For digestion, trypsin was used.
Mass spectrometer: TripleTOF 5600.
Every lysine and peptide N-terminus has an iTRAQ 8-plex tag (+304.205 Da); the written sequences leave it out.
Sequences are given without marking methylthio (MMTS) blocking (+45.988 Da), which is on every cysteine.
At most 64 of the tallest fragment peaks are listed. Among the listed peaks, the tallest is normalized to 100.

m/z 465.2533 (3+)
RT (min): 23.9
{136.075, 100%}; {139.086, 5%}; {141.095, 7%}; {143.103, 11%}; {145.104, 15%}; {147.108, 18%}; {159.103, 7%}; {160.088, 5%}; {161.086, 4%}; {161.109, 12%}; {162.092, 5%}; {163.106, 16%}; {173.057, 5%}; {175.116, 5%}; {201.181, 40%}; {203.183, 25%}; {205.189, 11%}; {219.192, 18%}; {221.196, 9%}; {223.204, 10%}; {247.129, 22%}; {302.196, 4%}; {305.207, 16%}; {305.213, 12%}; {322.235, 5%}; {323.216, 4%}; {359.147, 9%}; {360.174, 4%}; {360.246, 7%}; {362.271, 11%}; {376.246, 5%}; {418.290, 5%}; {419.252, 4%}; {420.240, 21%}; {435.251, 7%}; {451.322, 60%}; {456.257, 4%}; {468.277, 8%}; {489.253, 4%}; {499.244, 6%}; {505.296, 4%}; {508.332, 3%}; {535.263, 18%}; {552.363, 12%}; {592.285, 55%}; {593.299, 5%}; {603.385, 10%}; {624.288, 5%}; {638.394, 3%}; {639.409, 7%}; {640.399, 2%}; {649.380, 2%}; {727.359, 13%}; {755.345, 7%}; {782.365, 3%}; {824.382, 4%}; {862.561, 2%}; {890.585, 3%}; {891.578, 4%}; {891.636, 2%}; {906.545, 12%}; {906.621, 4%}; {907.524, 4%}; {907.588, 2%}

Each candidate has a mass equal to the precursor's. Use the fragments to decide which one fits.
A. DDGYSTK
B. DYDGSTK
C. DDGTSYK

Option: A; peptide: DDGYSTK. Per candidate, the matched b and y ions number 7 for A, 5 for B and 4 for C.

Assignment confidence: 98%
Annotated peaks: 451.322 (y1); 552.363 (y2); 639.409 (y3); 420.240 (b1); 535.263 (b2); 592.285 (b3); 755.345 (b4); 824.382 (b5-H2O); 136.075 (imm Y); 305.213 (intact tag)